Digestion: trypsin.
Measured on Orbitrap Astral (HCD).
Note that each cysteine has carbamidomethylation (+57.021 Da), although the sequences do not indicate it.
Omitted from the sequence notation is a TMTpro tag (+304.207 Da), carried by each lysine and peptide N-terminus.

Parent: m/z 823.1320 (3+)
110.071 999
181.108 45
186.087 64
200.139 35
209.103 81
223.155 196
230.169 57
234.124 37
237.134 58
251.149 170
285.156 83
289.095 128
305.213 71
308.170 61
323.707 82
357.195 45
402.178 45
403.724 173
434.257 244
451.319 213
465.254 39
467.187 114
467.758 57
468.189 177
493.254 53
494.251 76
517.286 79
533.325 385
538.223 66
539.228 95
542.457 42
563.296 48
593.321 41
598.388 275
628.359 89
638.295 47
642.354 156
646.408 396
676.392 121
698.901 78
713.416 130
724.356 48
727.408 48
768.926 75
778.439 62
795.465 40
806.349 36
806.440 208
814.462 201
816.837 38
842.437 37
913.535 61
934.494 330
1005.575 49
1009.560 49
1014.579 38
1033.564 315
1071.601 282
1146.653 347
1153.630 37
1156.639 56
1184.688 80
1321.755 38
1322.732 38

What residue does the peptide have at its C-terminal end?
That is lysine (K).

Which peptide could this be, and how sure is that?
EVICQVLHLGTVTDFK
P(correct): 99%

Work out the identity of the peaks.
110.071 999 Imm-H
181.108 45 n/a
186.087 64 n/a
200.139 35 n/a
209.103 81 n/a
223.155 196 int LH-CO
230.169 57 n/a
234.124 37 n/a
237.134 58 n/a
251.149 170 int LH
285.156 83 n/a
289.095 128 int CQ
305.213 71 tag ion
308.170 61 int HLG
323.707 82 n/a
357.195 45 n/a
402.178 45 int ICQ
403.724 173 n/a
434.257 244 b1
451.319 213 y1
465.254 39 n/a
467.187 114 n/a
467.758 57 n/a
468.189 177 n/a
493.254 53 n/a
494.251 76 n/a
517.286 79 n/a
533.325 385 b2
538.223 66 n/a
539.228 95 n/a
542.457 42 n/a
563.296 48 n/a
593.321 41 n/a
598.388 275 y2
628.359 89 n/a
638.295 47 n/a
642.354 156 b8++
646.408 396 b3
676.392 121 n/a
698.901 78 b9++
713.416 130 y3
724.356 48 n/a
727.408 48 b10++
768.926 75 b11-H2O++
778.439 62 a4
795.465 40 n/a
806.349 36 n/a
806.440 208 b4
814.462 201 y4
816.837 38 n/a
842.437 37 n/a
913.535 61 y5
934.494 330 b5
1005.575 49 a6
1009.560 49 n/a
1014.579 38 y6
1033.564 315 b6
1071.601 282 y7
1146.653 347 b7
1153.630 37 n/a
1156.639 56 n/a
1184.688 80 y8
1321.755 38 n/a
1322.732 38 n/a

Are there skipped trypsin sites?
There are none.

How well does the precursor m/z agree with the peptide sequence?
From the calculated m/z, 823.1340, an error of -2.4 ppm follows.